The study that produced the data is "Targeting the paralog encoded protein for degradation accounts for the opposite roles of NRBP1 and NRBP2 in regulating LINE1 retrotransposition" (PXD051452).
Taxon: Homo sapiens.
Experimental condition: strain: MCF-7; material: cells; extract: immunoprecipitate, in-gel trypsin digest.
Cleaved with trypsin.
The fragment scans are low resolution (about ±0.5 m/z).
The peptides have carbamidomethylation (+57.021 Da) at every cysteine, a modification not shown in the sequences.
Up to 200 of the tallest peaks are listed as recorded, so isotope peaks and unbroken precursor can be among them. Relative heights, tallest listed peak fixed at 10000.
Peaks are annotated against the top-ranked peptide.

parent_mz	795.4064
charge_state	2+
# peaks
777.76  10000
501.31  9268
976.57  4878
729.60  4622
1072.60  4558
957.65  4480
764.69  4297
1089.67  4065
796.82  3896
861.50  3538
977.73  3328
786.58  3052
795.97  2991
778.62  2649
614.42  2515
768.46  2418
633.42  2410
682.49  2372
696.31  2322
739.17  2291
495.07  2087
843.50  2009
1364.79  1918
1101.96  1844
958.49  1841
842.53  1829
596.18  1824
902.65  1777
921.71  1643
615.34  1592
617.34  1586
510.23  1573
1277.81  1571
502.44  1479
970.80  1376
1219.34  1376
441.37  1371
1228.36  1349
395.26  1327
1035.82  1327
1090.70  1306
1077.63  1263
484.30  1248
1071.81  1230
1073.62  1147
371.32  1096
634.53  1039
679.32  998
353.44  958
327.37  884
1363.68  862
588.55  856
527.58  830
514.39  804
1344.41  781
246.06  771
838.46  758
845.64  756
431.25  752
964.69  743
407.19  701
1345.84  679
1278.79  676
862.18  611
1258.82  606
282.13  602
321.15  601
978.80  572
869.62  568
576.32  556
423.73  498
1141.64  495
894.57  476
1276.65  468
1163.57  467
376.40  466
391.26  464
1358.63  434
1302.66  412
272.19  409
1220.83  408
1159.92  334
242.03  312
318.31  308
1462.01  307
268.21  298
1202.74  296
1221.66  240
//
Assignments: 353.44 b4-H2O, 371.32 b4, 484.30 y5-NH3, 501.31 y5, 502.44 y5+i, 614.42 y6, 633.42 b6, 634.53 b6+i, 682.49 y13^2, 729.60 y7, 786.58 parent-H2O^2, 842.53 y8, 843.50 b8-H2O, 861.50 b8, 957.65 y9, 976.57 b9, 977.73 b9+i, 1072.60 y10, 1073.62 y10+i, 1089.67 b10, 1090.70 b10+i, 1202.74 y11-NH3, 1258.82 y12-H2O, 1276.65 y12, 1345.84 y13-H2O, 1363.68 y13
Peptide matches:
- [+26.0157]-LSSGFDDIDLPSAVK, probability 85%
Mods: an acetaldehyde adduct on the N-terminus; Mass error: -0.1 ppm; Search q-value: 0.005; Organism: Homo sapiens; Measured neutral mass: 1588.798 Da; Order not shown by the fragments: L1-S2, P11-K15